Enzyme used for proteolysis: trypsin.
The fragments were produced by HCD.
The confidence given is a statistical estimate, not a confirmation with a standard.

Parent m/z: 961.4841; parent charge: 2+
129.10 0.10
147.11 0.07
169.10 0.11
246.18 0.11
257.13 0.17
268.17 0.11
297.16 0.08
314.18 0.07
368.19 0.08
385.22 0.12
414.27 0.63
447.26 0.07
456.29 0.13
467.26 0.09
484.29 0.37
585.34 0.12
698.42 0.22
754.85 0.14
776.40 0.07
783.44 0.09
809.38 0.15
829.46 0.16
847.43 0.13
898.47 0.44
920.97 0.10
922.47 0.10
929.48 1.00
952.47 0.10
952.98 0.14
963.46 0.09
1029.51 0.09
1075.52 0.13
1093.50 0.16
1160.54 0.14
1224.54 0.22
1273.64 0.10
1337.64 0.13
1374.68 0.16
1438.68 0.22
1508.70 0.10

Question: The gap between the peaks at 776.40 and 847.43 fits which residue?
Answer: The match is alanine (A): gap 71.03, residue mass 71.04.

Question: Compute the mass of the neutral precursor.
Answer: 1920.954 Da, i.e. (m/z − 1.00728) × 2.

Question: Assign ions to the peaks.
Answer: y1 +K at 147.11; y2 +V at 246.18; y4 +PA at 414.27; y7 +TNM[+15.9949] at 776.40; y8 +A at 847.43; y10 +MD at 1093.50; y11 +M at 1224.54; y12 +L at 1337.64; y13 +T at 1438.68; b3 +KGQ at 314.18; b4 +A at 385.22; b5 +V at 484.29; b6 +T at 585.34; b7 +L at 698.42; b8 +M at 829.46; b10 +MD at 1075.52; b14 at 1508.70; b14++ at 754.85; y1-H2O at 129.10; y8-CH4SO at 783.44; y9-CH4SO at 898.47; y10-CH4SO at 1029.51; y11-CH4SO at 1160.54; y13-CH4SO at 1374.68; b2-NH3 at 169.10; b3-NH3 at 297.16; b4-NH3 at 368.19; b5-NH3 at 467.26; a5 at 456.29; parent-CH4SO++ at 929.48; parent-H2O++ at 952.47; parent-NH3++ at 952.98; int(GQA) at 257.13; int(PAV) at 268.17

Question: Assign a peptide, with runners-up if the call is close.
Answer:
1. KGQAVTLMMDATNM[+15.9949]PAVK: confident, 99%

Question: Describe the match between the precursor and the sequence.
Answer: The calculated m/z comes out at 961.4808, for an error of +3.4 ppm.